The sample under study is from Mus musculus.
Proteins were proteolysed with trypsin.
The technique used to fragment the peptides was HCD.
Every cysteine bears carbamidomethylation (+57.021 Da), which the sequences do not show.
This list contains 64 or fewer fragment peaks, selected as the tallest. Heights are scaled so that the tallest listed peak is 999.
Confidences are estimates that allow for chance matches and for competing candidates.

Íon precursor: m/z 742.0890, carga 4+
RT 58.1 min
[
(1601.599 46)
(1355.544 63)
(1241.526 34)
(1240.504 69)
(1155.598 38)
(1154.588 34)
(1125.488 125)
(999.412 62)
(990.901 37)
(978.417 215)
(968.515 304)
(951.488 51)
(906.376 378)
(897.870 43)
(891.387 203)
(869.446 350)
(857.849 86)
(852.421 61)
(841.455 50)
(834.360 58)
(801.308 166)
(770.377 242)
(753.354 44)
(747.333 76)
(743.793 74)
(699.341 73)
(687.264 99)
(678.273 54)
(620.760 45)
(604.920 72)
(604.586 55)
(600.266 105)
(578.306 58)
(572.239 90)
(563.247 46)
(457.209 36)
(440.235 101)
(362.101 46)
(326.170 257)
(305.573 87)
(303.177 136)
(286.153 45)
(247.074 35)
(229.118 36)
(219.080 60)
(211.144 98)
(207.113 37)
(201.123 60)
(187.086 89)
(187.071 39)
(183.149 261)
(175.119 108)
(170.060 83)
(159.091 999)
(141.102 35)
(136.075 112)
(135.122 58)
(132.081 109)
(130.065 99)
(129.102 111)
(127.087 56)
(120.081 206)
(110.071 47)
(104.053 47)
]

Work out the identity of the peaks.
ion	m/z
y(1) +R	175.119
y(2) +Q	303.177
y(3) +H	440.235
y(4) +C	600.266
y(5) +F	747.333
y(6) +S	834.360
y(7) +G	891.387
y(8) +S	978.417
y(9) +F	1125.488
y(9)++	563.247
y(10) +D	1240.504
y(10)++	620.760
y(11) +D	1355.544
y(11)++	678.273
y(12)++ +M	743.793
y(13) +D	1601.599
y(13)++	801.308
y(14)++ +L	857.849
y(14)+++	572.239
y(15)++ +P	906.376
y(15)+++	604.586
y(16)++ +W	999.412
b(7)	699.341
b(8) +A	770.377
b(9) +V	869.446
b(10) +V	968.515
b(11) +W	1154.588
y(2)-NH3	286.153
y(15)-NH3++	897.870
y(16)-NH3++	990.901
b(8)-NH3	753.354
b(9)-NH3	852.421
b(10)-NH3	951.488
a(9)	841.455
internal PL-CO	183.149
internal LD-CO	201.123
internal PL	211.144
internal DM-CO	219.080
internal LD	229.118
internal DM	247.074
internal PLD	326.170
internal DMD	362.101
internal PLDM	457.209
internal PLDMDD	687.264
immonium M	104.053
immonium H	110.071
immonium F	120.081
immonium W	159.091
y(15)+++ isotope	604.920
b(11) isotope	1155.598

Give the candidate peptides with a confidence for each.
KDNNLGGAVVWPLDMDDFSGSFCHQR, very high

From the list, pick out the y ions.
y1, y2, y3, y4, y5, y6, y7, y8, y9, y10, y11, y12, y13, y14, y15 and y16.

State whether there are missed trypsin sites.
Missed cleavages: 1; C-terminal to K1.

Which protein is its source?
Chitinase-like protein 3 (Chil3, O35744), residues 350 to 375.